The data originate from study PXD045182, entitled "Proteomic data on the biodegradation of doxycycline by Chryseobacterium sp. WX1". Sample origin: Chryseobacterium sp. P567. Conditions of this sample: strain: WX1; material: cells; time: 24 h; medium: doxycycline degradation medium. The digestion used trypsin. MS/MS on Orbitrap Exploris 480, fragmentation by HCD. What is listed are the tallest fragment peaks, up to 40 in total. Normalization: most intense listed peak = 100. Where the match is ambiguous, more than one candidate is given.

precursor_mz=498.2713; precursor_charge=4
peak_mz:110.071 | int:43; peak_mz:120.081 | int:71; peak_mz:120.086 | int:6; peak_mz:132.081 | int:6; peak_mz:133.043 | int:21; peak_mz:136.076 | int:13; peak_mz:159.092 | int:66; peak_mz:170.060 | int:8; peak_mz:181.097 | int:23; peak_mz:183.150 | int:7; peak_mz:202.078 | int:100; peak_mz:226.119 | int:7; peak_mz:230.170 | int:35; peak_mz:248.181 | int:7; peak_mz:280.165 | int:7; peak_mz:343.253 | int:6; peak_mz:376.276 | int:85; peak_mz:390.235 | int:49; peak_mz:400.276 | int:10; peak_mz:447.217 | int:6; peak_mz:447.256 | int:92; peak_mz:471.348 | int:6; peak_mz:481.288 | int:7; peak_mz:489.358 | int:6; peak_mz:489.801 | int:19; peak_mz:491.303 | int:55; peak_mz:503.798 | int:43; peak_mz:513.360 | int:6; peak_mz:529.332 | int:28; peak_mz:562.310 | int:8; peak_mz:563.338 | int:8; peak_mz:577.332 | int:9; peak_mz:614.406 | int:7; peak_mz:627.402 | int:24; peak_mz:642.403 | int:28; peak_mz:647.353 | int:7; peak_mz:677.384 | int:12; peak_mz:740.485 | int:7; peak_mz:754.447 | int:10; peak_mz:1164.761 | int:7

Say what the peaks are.
376.276 → y1
491.303 → y2
677.384 → y3
343.253 → b1
642.403 → b4
390.235 → b5++
447.256 → b6++
503.798 → b7++
577.332 → b8++
614.406 → a4
110.071 → immonium H
120.081 → immonium F
133.043 → immonium C(cam)
159.092 → immonium W
230.170 → intact tag

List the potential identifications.
1) [TMT6plex]-IEGIHNIFC[Carbamidomethyl]WDK[TMT6plex] (almost certain, 98%)

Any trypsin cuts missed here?
None.